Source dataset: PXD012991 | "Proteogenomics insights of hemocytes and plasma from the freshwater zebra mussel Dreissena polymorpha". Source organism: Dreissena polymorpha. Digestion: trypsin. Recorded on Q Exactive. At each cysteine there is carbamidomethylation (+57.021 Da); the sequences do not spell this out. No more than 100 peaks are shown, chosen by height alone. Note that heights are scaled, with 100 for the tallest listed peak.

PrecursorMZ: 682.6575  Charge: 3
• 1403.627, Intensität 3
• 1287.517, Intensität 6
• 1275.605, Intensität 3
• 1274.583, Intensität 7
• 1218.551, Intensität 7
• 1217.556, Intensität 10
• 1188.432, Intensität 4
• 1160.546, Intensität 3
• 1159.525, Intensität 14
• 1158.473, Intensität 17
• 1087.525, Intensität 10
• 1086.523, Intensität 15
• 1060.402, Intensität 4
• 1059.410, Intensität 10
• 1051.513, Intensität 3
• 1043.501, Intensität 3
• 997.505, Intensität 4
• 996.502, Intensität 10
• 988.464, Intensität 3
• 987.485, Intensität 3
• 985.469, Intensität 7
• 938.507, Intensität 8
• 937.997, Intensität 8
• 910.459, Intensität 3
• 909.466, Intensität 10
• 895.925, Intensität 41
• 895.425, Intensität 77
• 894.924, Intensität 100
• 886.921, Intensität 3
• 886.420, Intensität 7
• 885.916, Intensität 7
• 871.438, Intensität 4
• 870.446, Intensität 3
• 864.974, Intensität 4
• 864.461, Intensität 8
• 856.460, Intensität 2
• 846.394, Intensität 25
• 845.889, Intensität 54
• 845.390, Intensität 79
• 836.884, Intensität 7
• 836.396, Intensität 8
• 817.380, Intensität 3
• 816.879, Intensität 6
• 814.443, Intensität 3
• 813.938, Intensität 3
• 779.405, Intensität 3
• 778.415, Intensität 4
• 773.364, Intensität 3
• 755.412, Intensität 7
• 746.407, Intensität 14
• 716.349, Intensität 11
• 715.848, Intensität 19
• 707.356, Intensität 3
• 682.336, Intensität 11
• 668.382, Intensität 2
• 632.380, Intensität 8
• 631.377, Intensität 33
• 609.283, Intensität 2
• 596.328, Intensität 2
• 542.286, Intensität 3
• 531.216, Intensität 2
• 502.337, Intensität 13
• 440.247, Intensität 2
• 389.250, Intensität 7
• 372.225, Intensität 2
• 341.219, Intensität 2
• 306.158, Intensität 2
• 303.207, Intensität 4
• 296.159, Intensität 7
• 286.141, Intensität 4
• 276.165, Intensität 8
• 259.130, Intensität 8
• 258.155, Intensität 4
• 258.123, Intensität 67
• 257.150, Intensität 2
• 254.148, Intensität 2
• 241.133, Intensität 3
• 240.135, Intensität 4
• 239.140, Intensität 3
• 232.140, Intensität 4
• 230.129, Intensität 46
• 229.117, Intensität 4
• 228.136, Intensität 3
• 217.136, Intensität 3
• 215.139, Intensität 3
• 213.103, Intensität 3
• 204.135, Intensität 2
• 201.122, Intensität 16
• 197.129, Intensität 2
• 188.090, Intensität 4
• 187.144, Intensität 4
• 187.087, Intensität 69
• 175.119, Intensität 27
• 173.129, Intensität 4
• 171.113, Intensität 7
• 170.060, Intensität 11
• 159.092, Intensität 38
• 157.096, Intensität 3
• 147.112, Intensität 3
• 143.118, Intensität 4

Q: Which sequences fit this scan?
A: AWVGSDRDYSYDELLTR (confidence 99%)

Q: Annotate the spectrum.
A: 175.119: y1+ | 276.165: y2+ | 389.250: y3+ | 502.337: y4+ | 631.377: y5+ | 746.407: y6+ | 909.466: y7+ | 996.502: y8+ | 1274.583: y10+ | 715.848: y11++ | 773.364: y12++ | 816.879: y13++ | 845.390: y14++ | 894.924: y15++ | 258.123: b2+ | 258.155: y2-H2O+ | 372.225: y3-NH3+ | 836.884: y14-NH3++ | 230.129: a2+ | 157.096: internal VG | 187.144: internal LT-CO | 197.129: internal LT-H2O | 215.139: internal LT | 159.092: W immonium | 259.130: b2+ M+1 | 632.380: y5+ M+1 | 716.349: y11++ M+1 | 817.380: y13++ M+1 | 845.889: y14++ M+1 | 846.394: y14++ M+2 | 895.425: y15++ M+1 | 895.925: y15++ M+2 | 997.505: y8+ M+1